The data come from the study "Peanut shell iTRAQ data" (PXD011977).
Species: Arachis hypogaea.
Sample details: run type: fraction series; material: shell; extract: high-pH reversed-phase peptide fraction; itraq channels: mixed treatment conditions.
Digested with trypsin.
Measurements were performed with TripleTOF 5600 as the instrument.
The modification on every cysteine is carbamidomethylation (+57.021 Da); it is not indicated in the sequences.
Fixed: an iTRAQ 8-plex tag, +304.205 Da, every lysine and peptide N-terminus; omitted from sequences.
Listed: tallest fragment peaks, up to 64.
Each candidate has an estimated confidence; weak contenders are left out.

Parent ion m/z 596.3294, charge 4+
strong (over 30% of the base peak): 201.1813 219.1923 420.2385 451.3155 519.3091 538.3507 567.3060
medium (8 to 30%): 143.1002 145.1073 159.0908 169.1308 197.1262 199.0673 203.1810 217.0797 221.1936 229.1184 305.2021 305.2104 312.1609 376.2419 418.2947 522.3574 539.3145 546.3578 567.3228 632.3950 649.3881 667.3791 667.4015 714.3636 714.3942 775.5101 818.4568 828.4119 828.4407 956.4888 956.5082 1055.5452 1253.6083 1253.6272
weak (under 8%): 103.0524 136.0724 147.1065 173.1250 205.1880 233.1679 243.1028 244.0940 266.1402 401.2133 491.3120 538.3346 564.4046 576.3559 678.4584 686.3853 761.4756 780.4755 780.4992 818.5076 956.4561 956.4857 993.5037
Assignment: DFFNQVESLAFLESK
Est. probability: 99%
Mods: only the fixed ones; Calculated mass: 2381.2728 Da; Explained intensity: 40%; Backbone bonds with an ion: 10 of 14; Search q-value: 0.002
Ions assigned: 451.3155: y1 | 538.3507: y2 | 667.4015: y3 | 780.4755: y4 | 420.2385: b1 | 567.3060: b2 | 714.3636: b3 | 828.4119: b4 | 956.4857: b5 | 1055.5452: b6 | 649.3881: y3-H2O | 1253.6083: b8-H2O | 539.3145: a2 | 686.3853: a3 | 305.2104: tag ion